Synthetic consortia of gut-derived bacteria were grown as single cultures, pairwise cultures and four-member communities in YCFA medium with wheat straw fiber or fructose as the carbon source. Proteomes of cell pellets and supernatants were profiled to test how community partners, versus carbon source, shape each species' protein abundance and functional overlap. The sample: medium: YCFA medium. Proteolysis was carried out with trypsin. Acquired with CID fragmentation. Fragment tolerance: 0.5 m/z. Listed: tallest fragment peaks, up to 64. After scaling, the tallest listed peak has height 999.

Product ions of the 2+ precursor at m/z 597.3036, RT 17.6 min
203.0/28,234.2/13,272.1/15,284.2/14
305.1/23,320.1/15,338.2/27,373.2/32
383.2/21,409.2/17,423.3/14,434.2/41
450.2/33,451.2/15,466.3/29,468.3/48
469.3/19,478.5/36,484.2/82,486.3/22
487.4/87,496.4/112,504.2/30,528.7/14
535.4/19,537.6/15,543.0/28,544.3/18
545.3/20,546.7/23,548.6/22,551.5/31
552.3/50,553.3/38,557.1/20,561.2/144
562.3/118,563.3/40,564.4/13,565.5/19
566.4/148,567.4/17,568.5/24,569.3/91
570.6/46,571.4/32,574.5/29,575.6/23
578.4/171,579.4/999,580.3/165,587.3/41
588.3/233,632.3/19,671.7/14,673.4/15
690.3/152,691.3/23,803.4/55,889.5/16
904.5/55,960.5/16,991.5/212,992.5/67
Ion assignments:
| m/z | ion |
|---|---|
| 234.2 | y2 +SK |
| 305.1 | y3 +A |
| 434.2 | y4 +E |
| 562.3 | y5 +Q |
| 690.3 | y6 +Q |
| 803.4 | y7 +L |
| 904.5 | y8 +T |
| 991.5 | y9 +S |
| 496.4 | y9++ |
| 203.0 | b2 +TT |
| 504.2 | b5 +STL |
| 632.3 | b6 +Q |
| 960.5 | b9 +QEA |
| 487.4 | y9-H2O++ |
| 373.2 | b4-H2O |
| 486.3 | b5-H2O |
| 588.3 | p-H2O++ |
| 563.3 | y5 13C |
| 691.3 | y6 13C |
| 992.5 | y9 13C |
Top candidate: TTSTLQQEASK, probability 99%
PTMs: none
Formula: C48H84N14O21
Precursor mass error: -0.8 ppm
Cleavages seen: 8 of 10
Neutral mass: 1192.593 Da
Residues the ladder does not order: S10-K11